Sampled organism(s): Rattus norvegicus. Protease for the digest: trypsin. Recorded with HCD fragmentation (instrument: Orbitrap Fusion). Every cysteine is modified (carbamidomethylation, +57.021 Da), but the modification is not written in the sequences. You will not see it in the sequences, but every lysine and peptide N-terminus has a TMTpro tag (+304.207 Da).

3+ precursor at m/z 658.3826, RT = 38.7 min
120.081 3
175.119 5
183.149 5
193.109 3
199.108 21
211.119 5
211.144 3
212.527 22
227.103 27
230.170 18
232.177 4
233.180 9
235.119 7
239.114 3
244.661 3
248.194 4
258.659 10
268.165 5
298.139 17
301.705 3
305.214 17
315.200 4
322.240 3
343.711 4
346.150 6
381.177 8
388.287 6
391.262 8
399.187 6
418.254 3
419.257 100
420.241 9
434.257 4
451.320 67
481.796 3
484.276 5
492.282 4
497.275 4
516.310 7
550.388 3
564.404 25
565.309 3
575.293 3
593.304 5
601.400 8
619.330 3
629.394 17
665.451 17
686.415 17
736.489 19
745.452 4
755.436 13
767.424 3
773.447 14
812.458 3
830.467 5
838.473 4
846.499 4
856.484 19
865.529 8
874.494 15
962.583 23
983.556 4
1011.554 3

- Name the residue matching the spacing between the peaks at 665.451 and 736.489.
  A difference of 71.038 is observed; it matches alanine (A), residue mass 71.037.

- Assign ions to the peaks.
  419.257 -> b1; 451.320 -> y1; 227.103 -> int. PE; 564.404 -> y2; 962.583 -> y6; 199.108 -> int. PE-CO; 736.489 -> y4; 856.484 -> b6-H2O; 686.415 -> b4; 629.394 -> b3; 298.139 -> int. PEA; 305.214 -> cleaved tag; 665.451 -> y3; 874.494 -> b6; 773.447 -> b5; 755.436 -> b5-H2O; 601.400 -> a3; 865.529 -> y5; 391.262 -> a1; 516.310 -> b2; 235.119 -> int. HP; 399.187 -> int. PEAT; 211.119 -> int. TH-CO; 593.304 -> int. PLGSTH; 268.165 -> int. PLG; 183.149 -> int. PL-CO; 745.452 -> a5; 983.556 -> a7; 846.499 -> a6; 497.275 -> b7-H2O²⁺; 619.330 -> b9²⁺; 211.144 -> int. PL; 239.114 -> int. TH; 481.796 -> y6²⁺; 1011.554 -> b7

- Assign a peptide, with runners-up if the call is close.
  NPLGSTHPEATLK [0.99]

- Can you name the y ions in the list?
  y1, y2, y3, y4, y5 and y6.

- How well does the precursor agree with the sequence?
  Calculation gives m/z 658.3819, hence an error of +1.1 ppm.